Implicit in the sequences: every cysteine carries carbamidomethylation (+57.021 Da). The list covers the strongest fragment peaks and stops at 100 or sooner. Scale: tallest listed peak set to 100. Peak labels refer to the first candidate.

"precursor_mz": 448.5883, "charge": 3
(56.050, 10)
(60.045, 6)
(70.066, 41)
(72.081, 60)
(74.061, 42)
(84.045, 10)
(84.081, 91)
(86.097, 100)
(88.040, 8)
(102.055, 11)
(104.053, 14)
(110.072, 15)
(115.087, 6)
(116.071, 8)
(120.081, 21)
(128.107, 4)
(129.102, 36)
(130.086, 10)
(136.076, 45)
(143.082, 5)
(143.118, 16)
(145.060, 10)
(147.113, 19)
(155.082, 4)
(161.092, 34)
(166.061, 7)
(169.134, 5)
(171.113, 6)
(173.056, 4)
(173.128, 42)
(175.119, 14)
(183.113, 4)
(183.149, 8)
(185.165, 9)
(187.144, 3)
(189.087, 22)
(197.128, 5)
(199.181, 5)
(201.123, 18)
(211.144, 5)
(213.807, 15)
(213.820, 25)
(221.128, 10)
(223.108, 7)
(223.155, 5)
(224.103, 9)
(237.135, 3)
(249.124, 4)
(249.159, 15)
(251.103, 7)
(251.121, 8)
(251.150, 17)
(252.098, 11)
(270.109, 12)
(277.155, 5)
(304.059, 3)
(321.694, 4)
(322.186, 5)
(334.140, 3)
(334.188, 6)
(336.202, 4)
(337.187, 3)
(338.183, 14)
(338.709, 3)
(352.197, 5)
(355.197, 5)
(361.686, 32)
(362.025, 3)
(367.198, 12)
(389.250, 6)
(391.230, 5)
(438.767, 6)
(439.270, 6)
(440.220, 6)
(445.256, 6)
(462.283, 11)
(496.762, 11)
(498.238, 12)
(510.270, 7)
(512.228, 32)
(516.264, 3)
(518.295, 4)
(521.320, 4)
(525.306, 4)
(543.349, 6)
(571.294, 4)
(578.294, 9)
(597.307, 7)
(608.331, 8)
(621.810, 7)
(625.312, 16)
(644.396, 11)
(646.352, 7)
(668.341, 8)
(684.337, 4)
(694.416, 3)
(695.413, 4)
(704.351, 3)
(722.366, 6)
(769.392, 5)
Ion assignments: 70.066: imm(P); 72.081: imm(V); 74.061: y1(2+); 84.081: imm(K-17); 86.097: imm(L/I); 104.053: imm(M); 110.072: imm(H); 129.102: y1-18; 130.086: y1-17; 136.076: imm(Y); 147.113: y1; 334.188: int. PVH; 338.709: b6(2+); 352.197: int. HLT; 367.198: y3; 445.256: b4-17; 462.283: b4; 498.238: y4; 510.270: y9(2+); 597.307: y5; 608.331: y11(2+); 668.341: y6; 769.392: y7
Rank 1: KPVHLTAVMGYK
Probability correct: 99%
Modifications: none; Molecular formula: C62H102N16O15S; Error: -0.0 ppm; Explained intensity: 44%; Backbone bonds with an ion: 9 of 11; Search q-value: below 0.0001; Source protein: Large subunit ribosomal protein L3 (CNAG_01884, J9VXE8)

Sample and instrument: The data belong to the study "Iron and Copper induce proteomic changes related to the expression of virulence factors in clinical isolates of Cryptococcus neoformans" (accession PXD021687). The sample material stems from Cryptococcus neoformans VNI. The sample: strain: clinical isolate 2807 (VNI); material: cytoplasmic protein extract of yeast cells; medium: minimal medium. Proteins were digested with trypsin. Spectrometer: Q Exactive HF.